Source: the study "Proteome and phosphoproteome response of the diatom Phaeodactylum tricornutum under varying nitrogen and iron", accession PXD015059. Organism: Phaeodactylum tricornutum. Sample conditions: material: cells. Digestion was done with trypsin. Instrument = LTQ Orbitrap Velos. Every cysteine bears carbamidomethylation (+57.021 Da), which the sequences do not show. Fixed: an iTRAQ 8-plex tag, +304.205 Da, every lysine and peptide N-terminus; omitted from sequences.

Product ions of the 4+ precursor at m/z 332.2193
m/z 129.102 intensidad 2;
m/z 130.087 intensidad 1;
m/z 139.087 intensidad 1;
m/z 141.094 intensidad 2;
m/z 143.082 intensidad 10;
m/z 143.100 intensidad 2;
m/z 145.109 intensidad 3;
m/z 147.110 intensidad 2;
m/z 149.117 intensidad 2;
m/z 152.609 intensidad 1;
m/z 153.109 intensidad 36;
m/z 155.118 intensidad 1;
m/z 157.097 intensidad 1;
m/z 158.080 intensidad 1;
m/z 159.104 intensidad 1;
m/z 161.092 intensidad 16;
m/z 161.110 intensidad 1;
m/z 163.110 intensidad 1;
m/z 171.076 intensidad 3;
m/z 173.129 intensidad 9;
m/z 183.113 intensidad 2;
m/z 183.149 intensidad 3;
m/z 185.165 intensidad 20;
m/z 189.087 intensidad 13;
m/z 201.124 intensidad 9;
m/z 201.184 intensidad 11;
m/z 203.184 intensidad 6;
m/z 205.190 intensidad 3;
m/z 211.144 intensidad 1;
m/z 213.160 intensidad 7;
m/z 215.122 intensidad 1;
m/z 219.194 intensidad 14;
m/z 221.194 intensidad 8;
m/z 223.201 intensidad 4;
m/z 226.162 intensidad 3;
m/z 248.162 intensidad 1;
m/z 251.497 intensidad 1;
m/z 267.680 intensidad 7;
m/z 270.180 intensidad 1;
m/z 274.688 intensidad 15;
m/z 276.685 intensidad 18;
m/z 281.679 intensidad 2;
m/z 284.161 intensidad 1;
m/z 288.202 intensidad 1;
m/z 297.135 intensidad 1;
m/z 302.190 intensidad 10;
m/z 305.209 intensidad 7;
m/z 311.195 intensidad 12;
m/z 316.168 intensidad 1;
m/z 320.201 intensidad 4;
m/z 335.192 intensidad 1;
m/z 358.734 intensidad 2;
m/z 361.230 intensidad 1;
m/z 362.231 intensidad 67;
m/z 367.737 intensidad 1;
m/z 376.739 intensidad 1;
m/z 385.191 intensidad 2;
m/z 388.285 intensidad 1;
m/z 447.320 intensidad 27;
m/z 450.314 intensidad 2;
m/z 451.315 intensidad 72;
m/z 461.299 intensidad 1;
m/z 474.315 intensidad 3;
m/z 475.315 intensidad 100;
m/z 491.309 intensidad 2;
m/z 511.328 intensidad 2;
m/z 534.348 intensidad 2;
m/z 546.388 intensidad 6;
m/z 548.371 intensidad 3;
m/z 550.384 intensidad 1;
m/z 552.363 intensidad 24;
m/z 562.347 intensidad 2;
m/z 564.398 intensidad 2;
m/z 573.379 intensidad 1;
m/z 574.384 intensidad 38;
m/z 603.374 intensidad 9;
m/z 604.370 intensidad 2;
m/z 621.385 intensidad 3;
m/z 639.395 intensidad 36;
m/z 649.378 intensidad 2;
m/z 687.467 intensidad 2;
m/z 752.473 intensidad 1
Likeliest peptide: GLVISTK
Probability correct: 99%
Mods: only the fixed ones | Monoisotopic mass: 1324.8540 Da | Precursor mass error: -4.4 ppm | Backbone bonds with an ion: 6 of 6 | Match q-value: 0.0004 | Protein match: Small ribosomal subunit protein uS17 N-terminal domain-containing protein (PHATRDRAFT_28562, B7G2U6) | Protein positions: 82-88 | Stretches of unproven order: none
Matched peaks: 161.092 -> int(ST-CO) | 171.076 -> int(ST-H2O) | 173.129 -> int(IS-CO) | 183.113 -> int(IS-H2O) | 185.165 -> int(LV-CO) | 189.087 -> int(ST) | 201.124 -> int(IS) | 213.160 -> int(LV) | 226.162 -> y1^2 | 267.680 -> y2-H2O^2 | 276.685 -> y2^2 | 305.209 -> whole tag | 311.195 -> y3-H2O^2 | 320.201 -> y3^2 | 362.231 -> b1 | 367.737 -> y4-H2O^2 | 376.739 -> y4^2 | 447.320 -> a2 | 451.315 -> y1 | 475.315 -> b2 | 534.348 -> y2-H2O | 546.388 -> a3 | 552.363 -> y2 | 574.384 -> b3 | 621.385 -> y3-H2O | 639.395 -> y3 | 687.467 -> b4 | 752.473 -> y4